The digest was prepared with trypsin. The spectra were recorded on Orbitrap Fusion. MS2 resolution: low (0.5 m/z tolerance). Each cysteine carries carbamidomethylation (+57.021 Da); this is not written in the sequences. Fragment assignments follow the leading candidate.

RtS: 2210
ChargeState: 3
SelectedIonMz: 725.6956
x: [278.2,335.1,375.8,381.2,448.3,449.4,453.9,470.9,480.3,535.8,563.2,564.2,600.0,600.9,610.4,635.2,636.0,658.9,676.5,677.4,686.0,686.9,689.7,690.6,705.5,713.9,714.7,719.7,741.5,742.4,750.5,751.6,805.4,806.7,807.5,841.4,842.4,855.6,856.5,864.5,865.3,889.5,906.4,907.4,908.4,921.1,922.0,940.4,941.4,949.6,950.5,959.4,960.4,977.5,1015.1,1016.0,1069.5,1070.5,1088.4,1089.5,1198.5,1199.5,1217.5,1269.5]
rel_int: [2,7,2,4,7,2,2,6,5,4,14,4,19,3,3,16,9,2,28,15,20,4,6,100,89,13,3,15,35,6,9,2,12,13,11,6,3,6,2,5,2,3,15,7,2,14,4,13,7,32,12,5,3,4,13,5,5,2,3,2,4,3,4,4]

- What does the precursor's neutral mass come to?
  M = (m/z − 1.00728) × 3 = 2174.065 Da.

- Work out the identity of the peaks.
  278.2 y2 +MK; 335.1 y3 +G; 448.3 y4 +L; 563.2 y5 +D; 805.4 y7 +EL; 906.4 y8 +T; 977.5 y9 +A; 381.2 b4; 610.4 b6 +TQ; 841.4 b8 +CA; 940.4 b9 +V; 1069.5 b10 +E; 1198.5 b11 +E; 600.0 b11(2+); 1269.5 b12 +A; 635.2 b12(2+); 686.0 b13(2+) +T; 750.5 b14(2+) +E; 806.7 b15(2+) +L; 864.5 b16(2+) +D; 921.1 b17(2+) +L; 949.6 b18(2+) +G; 1015.1 b19(2+) +M; 959.4 y9-18; 741.5 b14-18(2+); 719.7 prec-18(3+); 449.4 y4 13C; 564.2 y5 13C; 842.4 b8 13C; 907.4 y8 13C; 941.4 b9 13C; 1070.5 b10 13C; 1199.5 b11 13C

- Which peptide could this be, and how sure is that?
  PGILTQCAVEEATELDLGMK
Match confidence: near certain, 99%

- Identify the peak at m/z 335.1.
  m/z 335.1 is due to y3, that is, the last 3 residues (GMK), charge 1+.

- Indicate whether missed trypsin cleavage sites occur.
  No, none.